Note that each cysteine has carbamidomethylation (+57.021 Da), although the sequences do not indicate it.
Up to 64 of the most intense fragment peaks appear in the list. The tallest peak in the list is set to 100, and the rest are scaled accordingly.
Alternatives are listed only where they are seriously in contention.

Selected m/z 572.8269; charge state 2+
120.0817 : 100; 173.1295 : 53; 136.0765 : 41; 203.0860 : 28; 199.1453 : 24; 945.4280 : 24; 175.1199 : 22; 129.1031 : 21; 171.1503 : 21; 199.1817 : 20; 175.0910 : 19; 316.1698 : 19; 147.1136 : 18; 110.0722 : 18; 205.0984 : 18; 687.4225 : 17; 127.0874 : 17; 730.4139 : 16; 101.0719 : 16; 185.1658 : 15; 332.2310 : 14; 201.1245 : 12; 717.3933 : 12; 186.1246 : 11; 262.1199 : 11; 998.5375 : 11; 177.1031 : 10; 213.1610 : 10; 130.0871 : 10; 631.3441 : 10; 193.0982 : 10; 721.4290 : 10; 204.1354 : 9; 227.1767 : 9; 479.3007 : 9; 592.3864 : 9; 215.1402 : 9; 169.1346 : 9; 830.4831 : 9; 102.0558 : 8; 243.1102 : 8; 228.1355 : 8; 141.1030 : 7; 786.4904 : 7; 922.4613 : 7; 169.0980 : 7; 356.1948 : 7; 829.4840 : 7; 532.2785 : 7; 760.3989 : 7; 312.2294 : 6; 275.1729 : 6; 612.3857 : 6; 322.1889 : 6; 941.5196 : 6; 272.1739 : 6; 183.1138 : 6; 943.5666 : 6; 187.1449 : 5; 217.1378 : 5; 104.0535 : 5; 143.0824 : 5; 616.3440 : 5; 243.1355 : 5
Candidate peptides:
1. AMLVVVEQAGK (prob. 99%)
Chemical formula: C50H89N13O15S | Theoretical neutral mass: 1143.6322 Da | Protein: Gcn1p (GCN1, A0A1D8PIR2) | Residues: 2155-2165 | Order not shown by the fragments: A1-M2, E7-Q8
Fragment annotation: {"imm(Q)": 101.0719, "imm(E)": 102.0558, "imm(M)": 104.0535, "y1-H2O": 129.1031, "y1-NH3": 130.0871, "y1": 147.1136, "a2": 175.0910, "y2-H2O": 186.1246, "b2": 203.0860, "y2": 204.1354, "y3": 275.1729, "b3": 316.1698, "y5": 532.2785, "y6": 631.3441, "y7": 730.4139, "y8": 829.4840, "b9": 941.5196, "b10": 998.5375}

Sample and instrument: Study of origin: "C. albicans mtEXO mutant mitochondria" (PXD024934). The biological material was derived from Candida albicans. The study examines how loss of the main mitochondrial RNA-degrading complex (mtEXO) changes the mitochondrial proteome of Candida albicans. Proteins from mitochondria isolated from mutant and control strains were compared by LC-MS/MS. Recorded for this sample: material: isolated mitochondria; extract: FASP trypsin digest. Digest: trypsin. Acquisition: HCD on LTQ Orbitrap Elite.